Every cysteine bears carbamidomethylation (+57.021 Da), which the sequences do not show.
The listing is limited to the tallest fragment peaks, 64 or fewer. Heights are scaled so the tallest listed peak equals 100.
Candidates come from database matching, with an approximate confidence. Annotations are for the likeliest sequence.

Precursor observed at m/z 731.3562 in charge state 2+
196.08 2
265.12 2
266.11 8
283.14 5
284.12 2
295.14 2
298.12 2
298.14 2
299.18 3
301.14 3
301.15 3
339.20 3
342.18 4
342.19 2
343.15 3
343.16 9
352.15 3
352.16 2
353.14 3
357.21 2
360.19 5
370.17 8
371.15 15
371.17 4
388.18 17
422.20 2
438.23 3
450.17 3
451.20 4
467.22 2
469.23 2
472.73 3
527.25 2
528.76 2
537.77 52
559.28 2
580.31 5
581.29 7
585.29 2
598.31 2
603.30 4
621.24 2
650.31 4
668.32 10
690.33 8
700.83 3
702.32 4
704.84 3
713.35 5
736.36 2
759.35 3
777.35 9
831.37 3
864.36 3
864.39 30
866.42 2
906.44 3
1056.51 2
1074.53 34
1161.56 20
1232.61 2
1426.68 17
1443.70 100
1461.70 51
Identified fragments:
| m/z | ion |
|---|---|
| 537.77 | y_10++ |
| 1461.70 | p |
| 1074.53 | y_10 |
| 864.39 | y_8 |
| 1161.56 | y_11 |
| 388.18 | b_4 |
| 371.15 | b_4-NH3 |
| 668.32 | b_7-NH3 |
| 777.35 | y_7 |
| 690.33 | y_6 |
| 370.17 | b_4-H2O |
| 581.29 | y_11++ |
| 360.19 | a_4 |
| 283.14 | b_3-H2O |
| 580.31 | b_6-H2O |
| 603.30 | y_5 |
| 301.15 | b_3 |
| 759.35 | y_7-H2O |
| 598.31 | b_6 |
| 284.12 | b_3-NH3 |
| 528.76 | y_10-H2O++ |
| 585.29 | y_5-H2O |
| 1056.51 | y_10-H2O |
| 1232.61 | y_12 |
First choice: QTASPLSSSTEEPK (prob. 99%)
Calculated mass: 1460.6995 Da
Error: -1.1 ppm
Backbone bonds with an ion: 7 of 13
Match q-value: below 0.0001
From protein: Cruciform DNA-recognizing protein 1 (CRP1, P38845)
Position in protein: 437-450
Precursor neutral mass: 1460.698 Da
Order not fixed by the main ion series: Q1-T2, P5-L6, T10-K14

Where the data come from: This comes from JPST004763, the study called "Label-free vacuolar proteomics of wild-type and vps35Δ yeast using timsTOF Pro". The sample under study is from Saccharomyces cerevisiae. Conditions of this sample: strain: BY4741; material: isolated vacuoles; genotype: vps35 deletion; time: stationary phase. Digestion enzyme: trypsin. The experiment used timsTOF Pro as its mass spectrometer.